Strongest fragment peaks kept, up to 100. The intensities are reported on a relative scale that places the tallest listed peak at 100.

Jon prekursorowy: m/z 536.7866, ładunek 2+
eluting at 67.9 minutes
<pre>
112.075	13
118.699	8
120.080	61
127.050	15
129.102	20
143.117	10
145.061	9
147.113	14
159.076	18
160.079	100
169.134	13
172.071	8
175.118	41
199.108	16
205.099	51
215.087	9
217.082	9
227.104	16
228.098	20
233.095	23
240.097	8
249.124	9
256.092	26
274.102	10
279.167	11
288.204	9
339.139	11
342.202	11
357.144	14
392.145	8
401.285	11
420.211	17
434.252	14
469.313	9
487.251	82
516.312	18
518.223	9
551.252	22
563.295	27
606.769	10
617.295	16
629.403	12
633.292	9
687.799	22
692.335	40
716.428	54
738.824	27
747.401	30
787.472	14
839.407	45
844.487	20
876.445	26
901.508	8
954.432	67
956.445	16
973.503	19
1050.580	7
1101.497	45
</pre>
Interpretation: GGGGGASLDLLR
Posterior probability: 0.99
Formula: C44H77N15O16; Precursor error: -8.0 ppm; Bond coverage: 8 of 11; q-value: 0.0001; Source protein: Large ribosomal subunit protein uL15m (Mrpl15, A0A3L7I9A7); Protein's organism: Cricetulus griseus; Measured neutral mass: 1071.559 Da
Identified fragments: 716.428 (y6); 175.118 (y1); 844.487 (y8); 516.312 (y4); 787.472 (y7); 401.285 (y3); 339.139 (b6-H2O); 288.204 (y2); 172.071 (b3); 901.508 (y9)
Looks chimeric with: MTGSEFDFEEMKR (3+), giving 233.095 (b2); 434.252 (y3); 563.295 (y4); 692.335 (y5); 839.407 (y6); 954.432 (y7); 1101.497 (y8)

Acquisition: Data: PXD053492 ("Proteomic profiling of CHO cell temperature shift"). Sample from Cricetulus griseus. Recorded for this sample: strain: CHO-K1 (monoclonal antibody producing); material: cells; medium: SFM-II; treatment: temperature shift to 31 °C. The proteins were cleaved with trypsin. Recorded with HCD fragmentation (instrument: Orbitrap Eclipse).